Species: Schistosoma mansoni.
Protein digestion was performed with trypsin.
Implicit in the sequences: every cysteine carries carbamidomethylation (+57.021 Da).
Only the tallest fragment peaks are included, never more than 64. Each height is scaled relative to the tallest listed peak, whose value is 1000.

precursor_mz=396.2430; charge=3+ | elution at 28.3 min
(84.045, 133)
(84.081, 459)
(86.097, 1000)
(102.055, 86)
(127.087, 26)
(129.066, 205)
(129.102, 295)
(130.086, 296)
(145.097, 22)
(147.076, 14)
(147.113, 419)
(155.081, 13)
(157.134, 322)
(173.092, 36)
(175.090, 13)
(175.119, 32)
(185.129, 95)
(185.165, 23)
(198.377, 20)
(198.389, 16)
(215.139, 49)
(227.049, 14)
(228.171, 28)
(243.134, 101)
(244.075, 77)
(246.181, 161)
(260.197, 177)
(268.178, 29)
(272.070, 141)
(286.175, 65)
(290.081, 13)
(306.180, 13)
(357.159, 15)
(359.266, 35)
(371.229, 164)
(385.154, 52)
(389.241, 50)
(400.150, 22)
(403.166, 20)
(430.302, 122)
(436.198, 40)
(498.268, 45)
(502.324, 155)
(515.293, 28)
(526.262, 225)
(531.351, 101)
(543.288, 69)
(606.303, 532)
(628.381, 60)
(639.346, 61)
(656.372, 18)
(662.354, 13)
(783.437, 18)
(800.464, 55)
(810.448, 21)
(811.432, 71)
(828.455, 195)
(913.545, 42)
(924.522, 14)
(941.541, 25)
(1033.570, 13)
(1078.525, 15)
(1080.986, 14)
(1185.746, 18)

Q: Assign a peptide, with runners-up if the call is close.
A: KREELTAIVK 0.99

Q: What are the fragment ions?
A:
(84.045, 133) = immonium E-H2O
(84.081, 459) = immonium K-NH3
(86.097, 1000) = immonium L/I
(102.055, 86) = immonium E
(127.087, 26) = ?
(129.066, 205) = ?
(129.102, 295) = y(1)-H2O
(130.086, 296) = y(1)-NH3
(145.097, 22) = internal-TA-CO
(147.076, 14) = ?
(147.113, 419) = y(1)
(155.081, 13) = internal-TA-H2O
(157.134, 322) = internal-AI-CO
(173.092, 36) = internal-TA
(175.090, 13) = ?
(175.119, 32) = ?
(185.129, 95) = internal-AI
(185.165, 23) = ?
(198.377, 20) = ?
(198.389, 16) = ?
(215.139, 49) = internal-LT
(227.049, 14) = ?
(228.171, 28) = y(2)-H2O
(243.134, 101) = internal-EL
(244.075, 77) = ?
(246.181, 161) = y(2)
(260.197, 177) = ?
(268.178, 29) = b(2)-NH3
(272.070, 141) = ?
(286.175, 65) = internal-LTA
(290.081, 13) = ?
(306.180, 13) = ?
(357.159, 15) = ?
(359.266, 35) = y(3)
(371.229, 164) = ?
(385.154, 52) = ?
(389.241, 50) = ?
(400.150, 22) = ?
(403.166, 20) = ?
(430.302, 122) = y(4)
(436.198, 40) = ?
(498.268, 45) = ?
(502.324, 155) = ?
(515.293, 28) = a(4)
(526.262, 225) = b(4)-NH3
(531.351, 101) = y(5)
(543.288, 69) = b(4)
(606.303, 532) = ?
(628.381, 60) = a(5)
(639.346, 61) = b(5)-NH3
(656.372, 18) = b(5)
(662.354, 13) = ?
(783.437, 18) = ?
(800.464, 55) = a(7)
(810.448, 21) = b(7)-H2O
(811.432, 71) = b(7)-NH3
(828.455, 195) = b(7)
(913.545, 42) = a(8)
(924.522, 14) = b(8)-NH3
(941.541, 25) = b(8)
(1033.570, 13) = ?
(1078.525, 15) = ?
(1080.986, 14) = ?
(1185.746, 18) = ?

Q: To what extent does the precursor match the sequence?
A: Theory gives m/z 396.2433; the error is then -0.8 ppm.

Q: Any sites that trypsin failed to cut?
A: Missed sites: 2, after K1 and R2.

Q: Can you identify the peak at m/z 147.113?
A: The annotation at m/z 147.113 is y(1), which stands for the last residue (K), charge 1+.

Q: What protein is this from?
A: Large ribosomal subunit protein eL36 (Q15ET2), residues 88 to 97.